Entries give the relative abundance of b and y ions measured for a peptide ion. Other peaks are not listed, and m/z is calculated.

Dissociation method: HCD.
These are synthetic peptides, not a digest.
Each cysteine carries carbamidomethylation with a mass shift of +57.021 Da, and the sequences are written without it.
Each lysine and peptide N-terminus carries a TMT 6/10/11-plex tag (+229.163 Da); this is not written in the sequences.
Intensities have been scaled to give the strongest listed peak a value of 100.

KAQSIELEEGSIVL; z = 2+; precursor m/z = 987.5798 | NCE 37
231.170 14 y2+
587.428 20 b1+
614.887 78 b7++
658.465 10 b2+
679.408 100 b8++
743.930 47 b9++
772.440 53 b10++
786.524 10 b3+
815.956 25 b11++
873.556 14 b4+
986.640 8 b5+
1115.682 19 b6+
1228.767 8 b7+
1357.809 5 b8+

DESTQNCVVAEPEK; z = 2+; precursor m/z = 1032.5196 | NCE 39
345.197 26 b1+
376.276 45 y1+
474.240 17 b2+
505.318 5 y2+
561.272 15 b3+
602.371 100 y3+
662.319 12 b4+
731.414 15 y4+
790.378 17 b5+
802.451 26 y5+
901.519 14 y6+
904.421 17 b6+
1000.588 3 y7+
1064.452 25 b7+
1163.520 19 b8+
1262.588 16 b9+
1274.661 3 y9+
1333.625 10 b10+
1462.668 12 b11+

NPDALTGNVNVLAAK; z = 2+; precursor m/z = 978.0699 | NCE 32
344.213 100 b1+
376.276 46 y1+
441.266 7 b2+
447.313 44 y2+
518.350 48 y3+
556.293 84 b3+
627.330 31 b4+
631.434 39 y4+
730.502 12 y5+
740.414 36 b5+
806.467 10 y14++
841.462 18 b6+
844.545 28 y6+
898.483 7 b7+
943.614 11 y7+
1012.526 17 b8+
1057.657 7 y8+
1111.594 13 b9+
1114.678 22 y9+
1215.726 24 y10+
1225.637 13 b10+
1324.706 13 b11+
1328.810 10 y11+
1399.847 23 y12+
1437.790 12 b12+
1508.827 8 b13+
1514.874 2 y13+
1579.864 5 b14+
1611.927 23 y14+

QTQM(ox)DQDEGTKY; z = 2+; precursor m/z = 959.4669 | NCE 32
358.229 66 b1+
459.276 28 b2+
539.339 36 y2+
587.335 42 b3+
640.387 16 y3+
697.408 62 y4+
734.370 10 b4+
826.451 100 y5+
849.397 46 b5+
868.930 37 b11++
941.478 35 y6+
1069.536 96 y7+
1092.483 30 b7+
1184.563 36 y8+
1221.526 15 b8+
1278.547 8 b9+
1331.599 9 y9+
1560.705 24 y11+

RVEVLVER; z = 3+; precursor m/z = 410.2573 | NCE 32
175.119 89 y1+
193.639 20 b1++
258.661 3 y4++
304.162 25 y2+
307.695 60 b3++
308.195 15 y5++
357.229 25 b4++
386.271 3 b1+
403.230 80 y3+
413.771 96 b5++
463.305 50 b6++
485.340 2 b2+
516.314 100 y4+
527.827 52 b7++
614.382 10 b3+
615.382 53 y5+
713.451 16 b4+
744.425 19 y6+
826.535 30 b5+
843.493 20 y7+
925.603 6 b6+

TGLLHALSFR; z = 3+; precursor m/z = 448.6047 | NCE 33
175.119 12 y1+
322.187 5 y2+
331.218 3 b1+
365.703 38 y6++
376.237 33 b5++
388.239 21 b2+
409.219 16 y3+
411.755 15 b6++
468.297 3 b7++
501.323 83 b3+
511.813 2 b8++
522.303 51 y4+
593.341 100 y5+
614.407 100 b4+
730.399 24 y6+

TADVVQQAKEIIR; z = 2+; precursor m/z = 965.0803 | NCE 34
175.119 34 y1+
288.203 5 y2+
331.218 30 b1+
401.287 11 y3+
402.255 15 b2+
517.282 100 b3+
530.330 7 y4+
616.350 33 b4+
700.419 8 b9++
706.943 14 y10++
715.419 20 b5+
764.456 6 y11++
764.940 14 b10++
821.482 6 b11++
843.477 11 b6+
878.024 7 b12++
887.588 5 y5+
958.625 13 y6+
971.536 13 b7+
1086.683 11 y7+
1214.742 23 y8+
1313.810 19 y9+
1412.879 44 y10+
1527.906 16 y11+
1528.874 14 b10+
1598.943 13 y12+

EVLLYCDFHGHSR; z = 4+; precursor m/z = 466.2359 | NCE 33
175.119 9 y1+
262.151 9 y2+
297.149 12 y5++
359.213 35 b1+
370.683 13 y6++
393.498 3 y9+++
399.210 9 y3+
428.196 10 y7++
456.231 45 y4+
458.281 100 b2+
508.212 54 y8++
571.365 96 b3+
589.743 56 y9++
593.290 23 y5+
646.285 12 y10++
684.449 21 b4+
740.359 13 y6+
855.386 14 y7+
1015.416 7 y8+

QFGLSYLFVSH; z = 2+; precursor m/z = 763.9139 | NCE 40
156.077 100 y1+
243.109 62 y2+
342.177 5 y3+
358.229 30 b1+
489.246 7 y4+
505.297 16 b2+
562.319 30 b3+
675.403 37 b4+
762.435 68 b5+
925.498 50 b6+
1038.582 41 b7+
1185.651 6 b8+